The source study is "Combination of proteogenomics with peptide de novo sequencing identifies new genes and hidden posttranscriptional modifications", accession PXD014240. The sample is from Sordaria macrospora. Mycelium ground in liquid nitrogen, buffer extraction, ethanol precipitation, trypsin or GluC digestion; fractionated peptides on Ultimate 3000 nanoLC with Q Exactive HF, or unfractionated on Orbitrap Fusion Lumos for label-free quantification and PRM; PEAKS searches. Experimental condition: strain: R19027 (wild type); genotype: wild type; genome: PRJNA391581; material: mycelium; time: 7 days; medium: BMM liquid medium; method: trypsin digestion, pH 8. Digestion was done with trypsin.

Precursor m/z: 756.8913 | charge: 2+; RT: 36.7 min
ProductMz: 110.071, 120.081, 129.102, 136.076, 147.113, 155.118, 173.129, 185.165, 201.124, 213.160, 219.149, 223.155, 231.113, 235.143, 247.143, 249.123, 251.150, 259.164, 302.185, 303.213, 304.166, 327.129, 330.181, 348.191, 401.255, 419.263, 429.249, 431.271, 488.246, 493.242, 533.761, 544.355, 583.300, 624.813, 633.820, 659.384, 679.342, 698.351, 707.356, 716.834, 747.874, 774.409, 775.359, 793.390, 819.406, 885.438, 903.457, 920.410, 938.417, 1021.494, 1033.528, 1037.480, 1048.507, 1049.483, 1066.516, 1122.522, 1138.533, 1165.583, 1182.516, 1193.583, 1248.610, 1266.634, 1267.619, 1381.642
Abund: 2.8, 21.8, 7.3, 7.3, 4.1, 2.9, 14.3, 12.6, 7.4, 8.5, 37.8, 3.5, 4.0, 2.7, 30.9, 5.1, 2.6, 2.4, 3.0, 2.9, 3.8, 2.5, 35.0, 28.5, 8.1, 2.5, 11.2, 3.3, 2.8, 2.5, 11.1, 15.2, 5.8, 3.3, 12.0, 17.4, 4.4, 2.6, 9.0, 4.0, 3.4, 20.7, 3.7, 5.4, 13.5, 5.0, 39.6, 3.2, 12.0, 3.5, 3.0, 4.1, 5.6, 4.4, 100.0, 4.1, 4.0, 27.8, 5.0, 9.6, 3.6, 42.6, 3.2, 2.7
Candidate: VFTVYEDDLQRK
Assignment confidence: 99%
Close rivals: n/a
Calculated monoisotopic mass: 1511.7620 Da; Precursor error: +4.0 ppm; Share of listed intensity explained: 78%; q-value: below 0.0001; Organism: Sordaria macrospora; Residues the ladder does not order: none
Annotation: 147.113 is y1, 303.213 is y2, 431.271 is y3, 544.355 is y4, 659.384 is y5, 774.409 is y6, 903.457 is y7, 1066.516 is y8, 533.761 is y8^2, 1165.583 is y9, 583.300 is y9^2, 1266.634 is y10, 633.820 is y10^2, 707.356 is y11^2, 247.143 is b2, 348.191 is b3, 129.102 is y1-18, 885.438 is y7-18, 1048.507 is y8-18, 1049.483 is y8-17, 1248.610 is y10-18, 624.813 is y10-18^2, 698.351 is y11-18^2, 330.181 is b3-18, 429.249 is b4-18, 219.149 is a2, 173.129 is int(TV-28), 201.124 is int(TV), 231.113 is int(FT-18), 249.123 is int(FT), 120.081 is F immonium, 136.076 is Y immonium